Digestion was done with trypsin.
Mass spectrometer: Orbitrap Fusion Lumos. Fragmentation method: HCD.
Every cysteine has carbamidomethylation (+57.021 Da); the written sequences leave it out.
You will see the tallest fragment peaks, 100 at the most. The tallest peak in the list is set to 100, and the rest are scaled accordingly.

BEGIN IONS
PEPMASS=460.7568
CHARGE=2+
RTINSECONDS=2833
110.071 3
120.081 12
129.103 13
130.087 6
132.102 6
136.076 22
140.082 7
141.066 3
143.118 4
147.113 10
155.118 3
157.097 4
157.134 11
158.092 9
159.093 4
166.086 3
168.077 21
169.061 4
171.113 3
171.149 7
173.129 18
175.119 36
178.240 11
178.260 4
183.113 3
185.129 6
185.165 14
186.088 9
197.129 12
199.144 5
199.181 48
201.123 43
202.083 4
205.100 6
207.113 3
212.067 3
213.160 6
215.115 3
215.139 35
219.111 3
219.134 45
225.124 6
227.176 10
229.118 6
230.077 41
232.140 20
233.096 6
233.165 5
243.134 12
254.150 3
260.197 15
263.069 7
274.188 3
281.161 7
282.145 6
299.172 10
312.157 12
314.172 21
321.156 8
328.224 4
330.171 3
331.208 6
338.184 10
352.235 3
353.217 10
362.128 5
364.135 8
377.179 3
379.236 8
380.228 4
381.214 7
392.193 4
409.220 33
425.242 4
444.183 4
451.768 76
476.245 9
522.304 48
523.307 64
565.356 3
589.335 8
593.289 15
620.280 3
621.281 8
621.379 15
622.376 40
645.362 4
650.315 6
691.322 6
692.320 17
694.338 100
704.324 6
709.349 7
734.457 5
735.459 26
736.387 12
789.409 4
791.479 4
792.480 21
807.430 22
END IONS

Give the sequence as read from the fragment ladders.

In neutral form, the 2+ precursor at m/z 460.7568 has a mass of 919.499 Da.

Reading from the C-terminal end, the y series starts at water plus a proton (19.018):
y1 175.119: +156.101 = R
y2 232.140: +57.021 = G
y3 331.208: +99.068 = V
y5 593.289: +262.081 = a mass that would fit D + F, or D + M(+15.99), or M + M
y6 694.338: +101.049 = T
y7 807.430: +113.092 = L/I
Subtracting the last y ion from MH+: 113.08 = L/I

We read the b series from the N-terminus, starting from a proton (1.007):
b2 227.176: +226.169 = tentatively L/I + L/I
b3 328.224: +101.048 = T

These singly charged ions give only part of the sequence: LLT{262.081}VGR. Mass does not tell L from I, so L stands for either.

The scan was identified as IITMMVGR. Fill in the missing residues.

- MM: calculated 262.081, observed 262.081
The whole peptide comes to 919.498 Da, against 919.499 measured.

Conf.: near certain, 99%
What each peak is:
y1-NH3: 158.092
y1: 175.119
a2: 199.181
y2-NH3: 215.115
b2: 227.176
y2: 232.140
b3: 328.224
y3: 331.208
int TMM: 364.135
y5: 593.289
y6: 694.338
y7-H2O: 789.409
y7: 807.430
Probably mixed in: QGLVLAYR (2+), giving b2 186.088, b3 299.172, y2 338.184, y3 409.220, y4 522.304, y6 734.457, y7 791.479